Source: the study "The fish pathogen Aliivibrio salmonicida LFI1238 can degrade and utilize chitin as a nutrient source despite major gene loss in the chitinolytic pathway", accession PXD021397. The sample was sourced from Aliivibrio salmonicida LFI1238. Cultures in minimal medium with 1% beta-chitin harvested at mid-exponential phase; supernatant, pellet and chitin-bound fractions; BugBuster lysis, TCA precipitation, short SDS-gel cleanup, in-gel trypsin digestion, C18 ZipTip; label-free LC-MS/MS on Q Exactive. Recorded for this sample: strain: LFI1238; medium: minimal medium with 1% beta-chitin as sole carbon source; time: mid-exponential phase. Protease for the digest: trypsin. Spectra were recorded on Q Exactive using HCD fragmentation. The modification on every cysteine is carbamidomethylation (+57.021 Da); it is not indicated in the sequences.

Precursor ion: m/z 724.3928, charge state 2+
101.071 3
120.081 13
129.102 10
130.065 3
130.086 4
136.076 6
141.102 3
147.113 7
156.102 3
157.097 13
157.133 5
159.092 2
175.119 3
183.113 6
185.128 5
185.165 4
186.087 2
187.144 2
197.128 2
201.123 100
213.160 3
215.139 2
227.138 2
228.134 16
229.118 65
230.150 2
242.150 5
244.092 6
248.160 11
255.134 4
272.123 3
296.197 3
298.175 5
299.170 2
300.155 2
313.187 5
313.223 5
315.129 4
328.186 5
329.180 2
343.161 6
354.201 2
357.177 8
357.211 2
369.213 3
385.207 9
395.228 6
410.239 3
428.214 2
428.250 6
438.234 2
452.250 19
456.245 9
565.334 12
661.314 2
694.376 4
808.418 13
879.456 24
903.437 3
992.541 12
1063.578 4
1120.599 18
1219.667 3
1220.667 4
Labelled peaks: 201.123 a2, 229.118 b2, 879.456 y8, 452.250 y4, 1120.599 y11, 228.134 internal-VGA, 808.418 y7, 120.081 imm. F, 157.097 internal-VG, 992.541 y9, 565.334 y5, 248.160 y2, 129.102 y1-H2O, 456.245 b5, 385.207 b4, 357.177 internal-NEL, 147.113 y1, 428.250 a5, 244.092 internal-NE, 395.228 y3, 328.186 b3, 242.150 internal-GAL, 157.133 internal-AL-CO, 185.128 internal-AL, 313.187 internal-GALA, 130.086 y1-NH3, 185.165 internal-IV-CO, 694.376 y6, 1063.578 y10, 315.129 internal-ANE, 1220.667 y12 M+1, 213.160 internal-IV, 1219.667 y12, 230.150 y2-H2O, 428.214 internal-LANE, 299.170 internal-LAN, 186.087 internal-AN, 300.155 internal-ELG, 357.211 a4, 438.234 b5-H2O
Ranking: {"DIVGALANELGFTK": 0.99}
Mass error: -0.6 ppm; Cleavages seen: 12 of 13; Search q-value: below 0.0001; Taxon: Aliivibrio salmonicida; Measured neutral mass: 1446.771 Da